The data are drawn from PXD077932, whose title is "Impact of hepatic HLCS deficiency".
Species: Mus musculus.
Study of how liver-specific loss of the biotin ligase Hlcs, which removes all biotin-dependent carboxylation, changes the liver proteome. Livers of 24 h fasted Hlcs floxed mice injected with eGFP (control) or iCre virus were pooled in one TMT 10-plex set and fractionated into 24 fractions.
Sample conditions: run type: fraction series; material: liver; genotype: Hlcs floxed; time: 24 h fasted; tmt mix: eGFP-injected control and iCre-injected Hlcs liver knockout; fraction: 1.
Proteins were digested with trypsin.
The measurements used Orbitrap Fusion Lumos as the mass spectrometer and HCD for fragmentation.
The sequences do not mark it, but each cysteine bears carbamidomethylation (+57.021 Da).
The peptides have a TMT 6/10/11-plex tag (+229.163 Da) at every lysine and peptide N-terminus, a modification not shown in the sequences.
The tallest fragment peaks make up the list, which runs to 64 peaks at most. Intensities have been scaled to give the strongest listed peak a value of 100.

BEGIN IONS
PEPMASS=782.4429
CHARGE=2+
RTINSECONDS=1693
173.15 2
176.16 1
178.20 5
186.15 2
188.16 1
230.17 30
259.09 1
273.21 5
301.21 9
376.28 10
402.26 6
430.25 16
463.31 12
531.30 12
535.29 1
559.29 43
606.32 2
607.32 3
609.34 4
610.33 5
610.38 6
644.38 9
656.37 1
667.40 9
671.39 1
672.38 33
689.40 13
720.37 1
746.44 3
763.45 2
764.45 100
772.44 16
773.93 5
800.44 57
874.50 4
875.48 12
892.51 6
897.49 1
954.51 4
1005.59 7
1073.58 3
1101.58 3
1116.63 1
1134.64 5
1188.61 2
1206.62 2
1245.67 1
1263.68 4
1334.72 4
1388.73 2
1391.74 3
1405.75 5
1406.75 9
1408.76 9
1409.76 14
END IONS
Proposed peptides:
1. AEELQPGFSK, 0.99
Modifications: only the fixed ones | Theoretical neutral mass: 1562.8710 Da | Precursor error: +0.2 ppm | Cleavages seen: 9 of 9 | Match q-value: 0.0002 | Observed mass: 1562.871 Da | Order taken from the database: none
Identified fragments: cleaved tag (230.17); internal-EE (259.09); a1 (273.21); b1 (301.21); y1 (376.28); a2 (402.26); b2 (430.25); y2 (463.31); a3 (531.30); b3 (559.29); y3 (610.38); a4 (644.38); y4 (667.40); b4 (672.38); y5-H2O (746.44); y5 (764.45); a5 (772.44); p-NH3²⁺ (773.93); b5 (800.44); y6-H2O (874.50); y6-NH3 (875.48); y6 (892.51); b6 (897.49); b7 (954.51); y7 (1005.59); a8 (1073.58); b8 (1101.58); y8-H2O (1116.63); y8 (1134.64); b9 (1188.61); y9-H2O (1245.67); y9 (1263.68)